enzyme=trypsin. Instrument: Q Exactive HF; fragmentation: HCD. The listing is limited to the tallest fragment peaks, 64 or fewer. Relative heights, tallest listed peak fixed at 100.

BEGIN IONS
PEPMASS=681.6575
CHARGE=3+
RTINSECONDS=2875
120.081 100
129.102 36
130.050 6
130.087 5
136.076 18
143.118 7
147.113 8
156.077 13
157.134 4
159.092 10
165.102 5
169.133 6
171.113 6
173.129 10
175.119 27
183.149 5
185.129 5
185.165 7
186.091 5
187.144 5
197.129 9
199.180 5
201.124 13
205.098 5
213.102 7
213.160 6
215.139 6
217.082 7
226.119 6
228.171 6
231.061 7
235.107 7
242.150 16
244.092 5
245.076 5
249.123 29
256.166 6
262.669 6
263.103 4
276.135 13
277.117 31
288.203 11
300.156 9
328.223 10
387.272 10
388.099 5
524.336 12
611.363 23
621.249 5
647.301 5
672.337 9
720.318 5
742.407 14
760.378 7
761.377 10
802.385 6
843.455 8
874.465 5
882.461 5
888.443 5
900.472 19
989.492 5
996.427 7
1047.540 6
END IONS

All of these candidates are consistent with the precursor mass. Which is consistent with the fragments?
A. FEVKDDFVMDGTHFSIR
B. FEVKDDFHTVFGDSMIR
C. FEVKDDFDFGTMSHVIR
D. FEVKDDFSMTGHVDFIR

Result: C, FEVKDDFDFGTMSHVIR. b and y ions with a match: 3 for A, 3 for B, 12 for C and 4 for D.

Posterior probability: 99%
Peaks accounted for:
y1: 175.12
y2: 288.20
y3: 387.27
y4: 524.34
y4++: 262.67
y5: 611.36
y6: 742.41
y7: 843.46
y8: 900.47
y9: 1047.54
b2: 277.12
b8: 996.43
y8-H2O: 882.46
a2: 249.12
int(VI-CO): 185.17
int(FG): 205.10
int(VI): 213.16
int(VK): 228.17
int(DD): 231.06
int(DF-CO): 235.11
int(DF): 263.10
imm F: 120.08